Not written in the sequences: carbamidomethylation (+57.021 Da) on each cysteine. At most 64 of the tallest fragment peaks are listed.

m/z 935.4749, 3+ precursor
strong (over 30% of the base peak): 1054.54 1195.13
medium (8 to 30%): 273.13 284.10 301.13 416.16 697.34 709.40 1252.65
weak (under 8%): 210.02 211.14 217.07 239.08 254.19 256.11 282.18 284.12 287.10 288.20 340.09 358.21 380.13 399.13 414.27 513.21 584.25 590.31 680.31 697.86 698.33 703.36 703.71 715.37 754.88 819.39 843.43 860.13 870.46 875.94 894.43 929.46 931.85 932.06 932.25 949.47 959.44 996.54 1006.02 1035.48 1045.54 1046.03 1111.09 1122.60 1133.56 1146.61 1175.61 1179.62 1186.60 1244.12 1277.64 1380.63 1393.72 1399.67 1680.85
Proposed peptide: NWDPAIPLFLEDVDEQGRPPPSVGR, probability 0.99
Mods: none
Chemical formula: C126H190N34O39
Monoisotopic mass: 2803.3929 Da
Precursor error: +3.5 ppm
Neutral mass: 2803.403 Da
Peaks accounted for: internal IP at 211.14, a2 at 273.13, internal PAI at 282.18, internal DPA at 284.12, b2 at 301.13, internal PLF at 358.21, b3-NH3 at 399.13, b3 at 416.16, b4 at 513.21, b5 at 584.25, y11²⁺ at 590.31, b6-NH3 at 680.31, b6 at 697.34, y7 at 709.40, internal PLFLED at 715.37, y14²⁺ at 754.88, y15²⁺ at 819.39, y16²⁺ at 875.94, prec-H2O³⁺ at 929.46, y17²⁺ at 949.47, y18²⁺ at 1006.02, y19-H2O²⁺ at 1045.54, y19-NH3²⁺ at 1046.03, b9 at 1054.54, y20²⁺ at 1111.09, y21²⁺ at 1146.61, y11 at 1179.62, y22-NH3²⁺ at 1186.60, y22²⁺ at 1195.13, y23-NH3²⁺ at 1244.12, y23²⁺ at 1252.65, y12-NH3 at 1277.64, y13 at 1393.72

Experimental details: Species listed for the study: Leishmania tarentolae and Trypanosoma cruzi cruzi. Digestion was done with trypsin. Spectrometer: Q Exactive.